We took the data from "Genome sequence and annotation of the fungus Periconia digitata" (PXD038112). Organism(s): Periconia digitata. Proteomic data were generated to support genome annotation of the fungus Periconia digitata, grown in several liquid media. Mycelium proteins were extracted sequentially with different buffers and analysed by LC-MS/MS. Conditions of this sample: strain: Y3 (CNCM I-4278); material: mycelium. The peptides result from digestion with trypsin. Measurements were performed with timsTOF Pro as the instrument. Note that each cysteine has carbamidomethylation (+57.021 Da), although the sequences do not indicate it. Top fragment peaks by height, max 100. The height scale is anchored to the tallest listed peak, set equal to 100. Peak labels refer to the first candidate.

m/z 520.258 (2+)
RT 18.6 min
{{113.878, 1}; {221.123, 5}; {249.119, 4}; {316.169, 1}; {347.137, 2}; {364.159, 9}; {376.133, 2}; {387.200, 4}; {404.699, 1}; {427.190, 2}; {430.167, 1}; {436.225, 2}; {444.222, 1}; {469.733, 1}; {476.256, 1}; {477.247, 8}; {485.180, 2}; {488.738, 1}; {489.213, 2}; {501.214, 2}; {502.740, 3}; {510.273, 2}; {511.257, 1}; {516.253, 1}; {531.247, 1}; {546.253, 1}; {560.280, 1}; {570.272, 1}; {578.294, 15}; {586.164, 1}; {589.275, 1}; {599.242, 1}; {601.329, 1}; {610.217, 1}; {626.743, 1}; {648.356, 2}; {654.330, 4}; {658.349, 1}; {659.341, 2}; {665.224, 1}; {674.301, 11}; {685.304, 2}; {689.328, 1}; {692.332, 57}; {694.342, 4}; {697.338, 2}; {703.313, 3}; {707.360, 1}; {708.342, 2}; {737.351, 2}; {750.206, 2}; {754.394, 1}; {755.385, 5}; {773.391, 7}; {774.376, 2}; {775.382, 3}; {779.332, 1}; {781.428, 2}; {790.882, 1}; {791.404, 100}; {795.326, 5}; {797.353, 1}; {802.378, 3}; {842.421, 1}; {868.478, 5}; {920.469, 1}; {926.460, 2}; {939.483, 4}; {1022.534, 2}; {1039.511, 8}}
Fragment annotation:
mz,ion
221.123,a2+
249.119,b2+
347.137,y3-NH3+
364.159,y3+
387.200,y7-H2O++
444.222,b4-H2O+
469.733,y8++
477.247,y4+
511.257,precursor-H2O++
546.253,b5-NH3+
560.280,y5-H2O+
578.294,y5+
658.349,b6-H2O+
659.341,b6-NH3+
692.332,y6+
773.391,y7-H2O+
774.376,y7-NH3+
791.404,y7+
920.469,y8-H2O+
1039.511,precursor+
Likeliest peptide: TFVNTLCGK
Certainty: 0.99
Modifications: only the fixed ones | Theoretical neutral mass: 1038.5168 Da | Matched intensity: 68% | From protein: Septin-type G domain-containing protein (PDIGIT_LOCUS3122, A0A9W4U9E9) | Location: 33-41 | Taxon: Periconia digitata | Observed mass: 1038.501 Da | Residues whose order the peaks leave open: C7-K9